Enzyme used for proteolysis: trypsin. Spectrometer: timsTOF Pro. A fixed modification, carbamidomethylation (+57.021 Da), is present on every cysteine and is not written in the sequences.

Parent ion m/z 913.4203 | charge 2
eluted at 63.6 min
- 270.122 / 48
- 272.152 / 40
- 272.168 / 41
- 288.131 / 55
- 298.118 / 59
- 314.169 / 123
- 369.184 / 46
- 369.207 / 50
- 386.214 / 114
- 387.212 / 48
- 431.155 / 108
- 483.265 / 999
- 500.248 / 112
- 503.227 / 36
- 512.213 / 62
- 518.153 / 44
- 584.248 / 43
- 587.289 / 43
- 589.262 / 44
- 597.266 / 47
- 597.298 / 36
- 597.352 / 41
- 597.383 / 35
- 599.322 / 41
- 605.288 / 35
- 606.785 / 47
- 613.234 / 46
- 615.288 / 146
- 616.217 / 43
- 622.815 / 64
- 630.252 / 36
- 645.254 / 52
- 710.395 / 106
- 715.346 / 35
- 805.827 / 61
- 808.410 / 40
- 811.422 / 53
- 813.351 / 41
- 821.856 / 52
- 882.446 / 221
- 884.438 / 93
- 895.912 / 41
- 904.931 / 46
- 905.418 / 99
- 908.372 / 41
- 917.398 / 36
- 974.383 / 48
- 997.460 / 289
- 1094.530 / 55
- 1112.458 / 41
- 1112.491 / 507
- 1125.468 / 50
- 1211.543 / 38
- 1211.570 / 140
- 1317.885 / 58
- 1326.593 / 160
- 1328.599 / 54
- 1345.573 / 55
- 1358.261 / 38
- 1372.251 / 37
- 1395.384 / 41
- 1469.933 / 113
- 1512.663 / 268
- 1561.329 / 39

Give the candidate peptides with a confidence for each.
AIEWDVDDGDNIPNPR, near certain

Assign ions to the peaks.
272.168 y_2, 314.169 b_3, 369.184 y_3-NH3, 386.214 y_3, 431.155 int(EWD), 483.265 y_4, 500.248 b_4, 597.266 b_5-H2O, 615.288 b_5, 710.395 y_6, 808.410 y_7-NH3, 882.446 y_8, 997.460 y_9, 1112.491 y_10, 1211.570 y_11, 1326.593 y_12, 1512.663 y_13

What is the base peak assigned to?
mz=483.265; ion=y_4; description=the last 4 residues (PNPR), charge 1+

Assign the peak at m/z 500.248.
It is b_4 at m/z 500.248: the first 4 residues (AIEW), charge 1+.

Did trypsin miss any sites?
The peptide contains none.

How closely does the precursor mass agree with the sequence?
Calc. m/z 913.4212, error -1.0 ppm.